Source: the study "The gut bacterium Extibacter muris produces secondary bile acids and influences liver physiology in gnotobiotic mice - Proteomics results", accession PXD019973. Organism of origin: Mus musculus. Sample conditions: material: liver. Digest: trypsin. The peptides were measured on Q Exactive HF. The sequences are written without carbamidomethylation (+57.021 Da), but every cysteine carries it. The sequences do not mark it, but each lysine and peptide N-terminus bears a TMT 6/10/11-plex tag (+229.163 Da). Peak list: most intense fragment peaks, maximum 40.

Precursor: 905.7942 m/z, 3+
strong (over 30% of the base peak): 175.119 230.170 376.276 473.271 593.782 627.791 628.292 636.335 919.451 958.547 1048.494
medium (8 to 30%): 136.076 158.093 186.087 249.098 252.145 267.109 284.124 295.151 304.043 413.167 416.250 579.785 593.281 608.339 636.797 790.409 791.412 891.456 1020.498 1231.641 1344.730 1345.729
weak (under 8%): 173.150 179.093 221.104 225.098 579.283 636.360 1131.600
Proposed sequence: WGYPGEEHSVLTGDGYILSIHR
ID confidence: high, 99%
Could also be: n/a
PTMs: only the fixed ones
Chemical formula: C121[13C]4H184N31[15N]O36
Monoisotopic mass: 2714.3656 Da
Precursor mass error: -1.8 ppm
Share of listed intensity explained: 86%
Bond coverage: 12 of 21
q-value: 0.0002
Order taken from the database: P4-G5, T12-D14, G15-H21
What each peak is: 136.076: imm Y; 158.093: y1-NH3; 175.119: y1; 225.098: int. HS; 230.170: cleaved tag; 249.098: int. EH-H2O; 267.109: int. EH; 284.124: int. PGE; 295.151: y2-NH3; 413.167: int. PGEE; 416.250: b1; 473.271: b2; 593.281: b8++; 593.782: b8++ isotope; 608.339: a3; 627.791: b9-H2O++; 628.292: b9-H2O++ isotope; 636.335: b3; 636.797: b9++; 790.409: b5; 791.412: b5 isotope; 891.456: a6; 919.451: b6; 958.547: y8; 1020.498: a7; 1048.494: b7; 1231.641: y11; 1344.730: y12; 1345.729: y12 isotope